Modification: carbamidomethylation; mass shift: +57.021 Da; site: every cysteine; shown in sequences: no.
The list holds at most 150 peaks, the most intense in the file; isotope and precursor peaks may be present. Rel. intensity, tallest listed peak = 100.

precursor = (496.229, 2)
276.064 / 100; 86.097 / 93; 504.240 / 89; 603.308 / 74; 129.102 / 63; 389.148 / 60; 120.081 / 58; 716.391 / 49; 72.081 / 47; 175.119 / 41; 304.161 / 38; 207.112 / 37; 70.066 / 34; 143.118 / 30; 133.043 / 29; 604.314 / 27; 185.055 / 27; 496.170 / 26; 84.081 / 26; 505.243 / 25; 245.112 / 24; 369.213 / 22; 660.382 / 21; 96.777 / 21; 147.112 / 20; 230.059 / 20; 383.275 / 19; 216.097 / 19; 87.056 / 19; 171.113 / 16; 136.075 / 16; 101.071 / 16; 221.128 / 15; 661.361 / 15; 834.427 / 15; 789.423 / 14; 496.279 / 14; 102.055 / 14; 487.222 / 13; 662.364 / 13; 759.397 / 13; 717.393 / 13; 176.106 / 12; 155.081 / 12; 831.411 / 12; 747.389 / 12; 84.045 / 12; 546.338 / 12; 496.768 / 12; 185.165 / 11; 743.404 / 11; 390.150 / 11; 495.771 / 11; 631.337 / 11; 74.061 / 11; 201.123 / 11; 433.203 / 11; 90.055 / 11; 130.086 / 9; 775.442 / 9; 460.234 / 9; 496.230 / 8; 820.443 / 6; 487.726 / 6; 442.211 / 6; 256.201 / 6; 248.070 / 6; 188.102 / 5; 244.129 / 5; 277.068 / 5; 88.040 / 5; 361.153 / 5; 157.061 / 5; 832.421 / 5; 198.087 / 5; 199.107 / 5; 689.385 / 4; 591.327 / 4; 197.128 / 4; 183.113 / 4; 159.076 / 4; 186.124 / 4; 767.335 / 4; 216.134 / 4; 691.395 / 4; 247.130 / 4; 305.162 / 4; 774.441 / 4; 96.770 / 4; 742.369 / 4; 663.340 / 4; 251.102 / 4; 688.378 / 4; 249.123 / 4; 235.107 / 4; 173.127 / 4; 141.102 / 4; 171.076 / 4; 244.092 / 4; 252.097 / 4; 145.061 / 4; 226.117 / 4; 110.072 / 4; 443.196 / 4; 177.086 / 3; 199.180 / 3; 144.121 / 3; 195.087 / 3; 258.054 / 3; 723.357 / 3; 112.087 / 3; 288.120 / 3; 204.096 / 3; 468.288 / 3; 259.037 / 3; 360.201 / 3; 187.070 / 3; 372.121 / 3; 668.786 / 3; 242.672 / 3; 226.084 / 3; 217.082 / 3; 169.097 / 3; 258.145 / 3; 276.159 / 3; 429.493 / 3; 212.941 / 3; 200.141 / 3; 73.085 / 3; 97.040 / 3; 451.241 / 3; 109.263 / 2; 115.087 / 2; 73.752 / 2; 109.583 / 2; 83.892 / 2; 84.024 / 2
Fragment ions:
175.119  y1 +R
304.161  y2 +E
433.203  y3 +E
504.240  y4 +A
603.308  y5 +V
716.391  y6 +L
831.411  y7 +D
276.064  b2 +CD
389.148  b3 +L
258.054  b2-H2O
133.043  a1
248.070  a2
361.153  a3
487.222  precursor-H2O²⁺
496.230  precursor²⁺
143.118  internal VA-CO
171.113  internal VA
72.081  V immonium
84.045  E-H2O immonium
86.097  L/I immonium
88.040  D immonium
102.055  E immonium
112.087  R-NH3 immonium
73.085  V immonium iso1
144.121  internal VA-CO iso1
277.068  b2 iso1
305.162  y2 iso1
390.150  b3 iso1
487.726  precursor-H2O²⁺ iso1
505.243  y4 iso1
604.314  y5 iso1
717.393  y6 iso1
832.421  y7 iso1
Rank 1: CDLVAEER (0.99)
Mods: only the fixed ones
Chemical formula: C39H66N12O16S
Calculated monoisotopic mass: 990.4440 Da

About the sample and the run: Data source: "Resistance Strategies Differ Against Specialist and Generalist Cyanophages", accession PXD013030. The sample: organism: Synechococcus; treatment: cyanophage infection. Enzyme used for proteolysis: trypsin. Recorded with HCD fragmentation (instrument: Q Exactive).